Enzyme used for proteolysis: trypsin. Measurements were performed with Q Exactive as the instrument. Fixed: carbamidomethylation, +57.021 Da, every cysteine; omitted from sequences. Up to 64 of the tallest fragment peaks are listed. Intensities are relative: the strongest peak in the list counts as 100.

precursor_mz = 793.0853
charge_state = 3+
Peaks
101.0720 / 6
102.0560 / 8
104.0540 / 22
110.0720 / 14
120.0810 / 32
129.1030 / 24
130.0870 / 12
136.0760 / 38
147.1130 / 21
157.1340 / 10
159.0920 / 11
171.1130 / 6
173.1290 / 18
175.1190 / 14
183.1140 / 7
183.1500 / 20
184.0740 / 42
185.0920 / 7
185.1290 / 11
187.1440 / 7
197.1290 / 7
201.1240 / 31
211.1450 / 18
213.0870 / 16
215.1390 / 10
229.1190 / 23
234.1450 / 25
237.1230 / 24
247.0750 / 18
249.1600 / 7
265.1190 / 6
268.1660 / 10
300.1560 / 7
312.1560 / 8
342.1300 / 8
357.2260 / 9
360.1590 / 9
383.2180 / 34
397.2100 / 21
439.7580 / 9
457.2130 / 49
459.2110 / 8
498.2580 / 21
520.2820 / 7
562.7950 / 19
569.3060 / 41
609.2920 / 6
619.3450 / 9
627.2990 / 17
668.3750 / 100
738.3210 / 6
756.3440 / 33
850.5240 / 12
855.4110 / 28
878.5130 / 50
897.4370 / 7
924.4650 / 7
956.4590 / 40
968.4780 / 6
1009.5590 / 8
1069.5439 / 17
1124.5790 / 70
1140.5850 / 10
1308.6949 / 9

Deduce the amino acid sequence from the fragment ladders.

The precursor's neutral mass is 2376.234 Da, given m/z 793.0853 and charge 3+.

Start at 19.018 (water plus a proton) and follow the y series from the C-terminus:
y1 147.1130: +128.0952 = K
y2 234.1450: +87.0320 = S
y3 397.2100: +163.0650 = Y
y4 498.2580: +101.0480 = T
y5 627.2990: +129.0410 = E
y6 756.3440: +129.0450 = E
y7 855.4110: +99.0670 = V
y8 956.4590: +101.0480 = T
y9 1069.5439: +113.0849 = L/I
y10 1140.5850: +71.0411 = A
Step from the last y ion to MH+: 1236.66 = a gap (residues unknown)

The b series is read from the N-terminus and starts from a proton (1.007):
b2 201.1240: +200.1167 = a gap that may be L/I + S, or T + V (this step gives no order)
b3 357.2260: +156.1020 = R
b5 569.3060: +212.0800 = a gap that may be D + P (this step gives no order)
b6 668.3750: +99.0690 = V
b8 878.5130: +210.1380 = a gap that may be L/I + P (this step gives no order)
b9 1009.5590: +131.0460 = M
b10 1124.5790: +115.0200 = D
b12 1308.6949: +184.1159 = a gap that may be A + L/I (this step gives no order)

b 1124.5790 plus y 1140.5850 differs from the neutral mass plus two protons by 113.08 = L/I

Sequence with mass gaps: [gap 200.1167]R[gap 212.0800]V[gap 210.1380]MDLALTVEETYSK. Leu and Ile weigh the same, so both are written L.

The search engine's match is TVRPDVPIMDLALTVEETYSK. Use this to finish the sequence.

200.1167 = TV (calculated 200.116)
212.0800 = PD (calculated 212.080)
210.1380 = PI (calculated 210.137)
The peptide's calculated mass is 2376.225 Da.

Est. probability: 0.99
Ions assigned: y1 147.1130; y2 234.1450; y3 397.2100; y4 498.2580; y5 627.2990; y6 756.3440; y7 855.4110; y8 956.4590; y9 1069.5439; y10 1140.5850; b2 201.1240; b3 357.2260; b5 569.3060; b6 668.3750; b7^2 383.2180; b8 878.5130; b8^2 439.7580; b9 1009.5590; b10 1124.5790; b10^2 562.7950; b12 1308.6949; y1-18 129.1030; y1-17 130.0870; y5-18 609.2920; b2-18 183.1140; a2 173.1290; internal LA-28 157.1340; internal PI-28 183.1500; internal PD-28 185.0920; internal LA 185.1290; internal LT-28 187.1440; internal VP 197.1290; internal PI 211.1450; internal PD 213.0870; internal LT 215.1390; internal DL 229.1190; internal TY-28 237.1230; internal MD 247.0750; internal TY 265.1190; internal DLA 300.1560; internal PDV 312.1560; internal IMD 360.1590; internal PIMD 457.2130; internal TVEE 459.2110; imm. E 102.0560; imm. M 104.0540; imm. Y 136.0760